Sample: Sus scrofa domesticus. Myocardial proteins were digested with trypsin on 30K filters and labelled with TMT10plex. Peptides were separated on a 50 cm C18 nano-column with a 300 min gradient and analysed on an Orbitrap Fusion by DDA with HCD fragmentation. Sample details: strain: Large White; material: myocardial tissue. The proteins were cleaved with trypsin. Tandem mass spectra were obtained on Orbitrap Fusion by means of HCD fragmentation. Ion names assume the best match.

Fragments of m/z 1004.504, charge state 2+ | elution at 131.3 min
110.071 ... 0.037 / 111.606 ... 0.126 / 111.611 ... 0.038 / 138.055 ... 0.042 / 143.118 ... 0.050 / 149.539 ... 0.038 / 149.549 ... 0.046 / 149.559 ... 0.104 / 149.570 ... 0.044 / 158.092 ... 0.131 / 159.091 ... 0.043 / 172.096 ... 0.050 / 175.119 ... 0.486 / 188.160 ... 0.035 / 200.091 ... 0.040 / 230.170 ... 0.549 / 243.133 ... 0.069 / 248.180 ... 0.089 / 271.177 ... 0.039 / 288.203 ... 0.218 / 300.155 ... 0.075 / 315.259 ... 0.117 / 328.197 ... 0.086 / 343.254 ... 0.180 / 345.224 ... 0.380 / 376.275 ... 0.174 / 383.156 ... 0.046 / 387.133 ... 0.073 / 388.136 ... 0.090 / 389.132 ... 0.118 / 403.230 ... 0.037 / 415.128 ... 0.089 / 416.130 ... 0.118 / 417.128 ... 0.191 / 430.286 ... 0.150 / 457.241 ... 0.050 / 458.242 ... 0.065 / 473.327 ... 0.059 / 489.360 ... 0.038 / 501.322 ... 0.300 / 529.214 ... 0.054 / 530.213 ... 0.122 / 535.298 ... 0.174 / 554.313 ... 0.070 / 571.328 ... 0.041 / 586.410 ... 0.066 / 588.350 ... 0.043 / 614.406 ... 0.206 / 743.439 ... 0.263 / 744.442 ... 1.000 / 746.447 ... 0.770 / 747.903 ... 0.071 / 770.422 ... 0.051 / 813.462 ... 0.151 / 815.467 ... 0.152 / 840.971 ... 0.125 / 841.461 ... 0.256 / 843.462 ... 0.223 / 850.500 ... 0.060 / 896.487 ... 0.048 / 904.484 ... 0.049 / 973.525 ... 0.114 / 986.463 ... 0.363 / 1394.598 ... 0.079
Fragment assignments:
158.092 y1-NH3
175.119 y1
230.170 cleaved tag
315.259 a1
343.254 b1
430.286 b2
473.327 a3
501.322 b3
535.298 y4
586.410 a4
614.406 b4
1394.598 y12
Top hit: [TMT6plex]-LSALPC[Carbamidomethyl]GATEEDFVNR (90%)
Molecular formula: C83[13C]4H139N22[15N]O29S
Intensity explained: 27%
Residues the ladder does not order: P5-D12, F13-N15